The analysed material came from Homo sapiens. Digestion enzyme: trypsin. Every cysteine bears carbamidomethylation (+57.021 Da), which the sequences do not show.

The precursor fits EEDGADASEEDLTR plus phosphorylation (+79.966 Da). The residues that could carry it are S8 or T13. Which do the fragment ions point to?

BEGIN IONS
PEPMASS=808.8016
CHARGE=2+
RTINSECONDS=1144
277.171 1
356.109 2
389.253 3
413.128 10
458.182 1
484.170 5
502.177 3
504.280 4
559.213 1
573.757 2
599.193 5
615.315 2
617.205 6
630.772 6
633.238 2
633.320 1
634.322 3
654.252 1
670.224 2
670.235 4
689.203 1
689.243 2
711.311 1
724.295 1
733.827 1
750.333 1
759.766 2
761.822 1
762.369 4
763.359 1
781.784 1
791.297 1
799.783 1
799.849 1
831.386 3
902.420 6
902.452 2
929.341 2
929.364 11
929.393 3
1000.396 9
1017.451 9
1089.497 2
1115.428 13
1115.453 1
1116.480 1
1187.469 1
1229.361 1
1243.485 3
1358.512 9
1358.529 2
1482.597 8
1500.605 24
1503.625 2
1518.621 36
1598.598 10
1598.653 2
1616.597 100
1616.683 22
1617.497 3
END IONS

y3 at 389.253, y4 at 504.280 and y6 at 762.369 will fit S8 but will not fit T13. Answer: S8 (EEDGADAS(+79.97)EEDLTR).

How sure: 99%
Labelled peaks: 389.253 (y3), 504.280 (y4), 633.320 (y5), 762.369 (y6), 929.364 (y7), 1000.396 (y8), 1115.428 (y9), 1243.485 (y11), 1358.512 (y12), 502.177 (b5), 617.205 (b6), 615.315 (y5-18), 831.386 (y7-98), 902.420 (y8-98), 1017.451 (y9-98), 630.772 (y12-98^2+), 356.109 (b3-18), 413.128 (b4-18), 484.170 (b5-18), 599.193 (b6-18), 670.235 (b7-18), 1616.597 (precursor)